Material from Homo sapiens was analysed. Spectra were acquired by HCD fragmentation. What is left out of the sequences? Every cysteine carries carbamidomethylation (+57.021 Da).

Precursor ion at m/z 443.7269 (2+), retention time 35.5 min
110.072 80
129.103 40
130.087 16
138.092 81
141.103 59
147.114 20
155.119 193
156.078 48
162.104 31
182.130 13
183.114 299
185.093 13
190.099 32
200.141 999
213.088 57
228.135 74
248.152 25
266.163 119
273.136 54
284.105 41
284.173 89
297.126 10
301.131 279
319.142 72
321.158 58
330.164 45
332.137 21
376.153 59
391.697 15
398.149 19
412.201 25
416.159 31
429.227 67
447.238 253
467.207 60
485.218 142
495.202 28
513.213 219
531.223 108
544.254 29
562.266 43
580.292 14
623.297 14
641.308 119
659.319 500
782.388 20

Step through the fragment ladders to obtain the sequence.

The precursor is at m/z 443.7269, its charge is 2+, and its neutral mass is 885.439 Da.

Start at 19.018 (water plus a proton) and follow the y series from the C-terminus:
y1 147.114: +128.096 = K
y2 284.173: +137.059 = H
y3 447.238: +163.065 = Y
y4 562.266: +115.028 = D
y5 659.319: +97.053 = P
Subtract the last y ion from the whole peptide (MH+): 227.13 = a gap that may be A + R, or L/I + N, or Q + V (this step gives no order)

These steps get as far as [227.13]PDYHK, leaving the gaps open.

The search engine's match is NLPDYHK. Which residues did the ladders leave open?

The gap of 227.13 is NL, calculated 227.127.
Peptide mass: 885.434 Da (calculated).

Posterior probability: 99%
Annotation: 110.072 [imm H] | 129.103 [y1-H2O+] | 130.087 [y1-NH3+] | 147.114 [y1+] | 185.093 [int PD-CO] | 200.141 [a2+] | 213.088 [int PD] | 228.135 [b2+] | 266.163 [y2-H2O+] | 273.136 [int YH-CO] | 284.173 [y2+] | 301.131 [int YH] | 321.158 [y5-H2O++] | 330.164 [y5++] | 376.153 [int PDY] | 416.159 [int DYH] | 429.227 [y3-H2O+] | 447.238 [y3+] | 513.213 [int PDYH] | 544.254 [y4-H2O+] | 562.266 [y4+] | 641.308 [y5-H2O+] | 659.319 [y5+]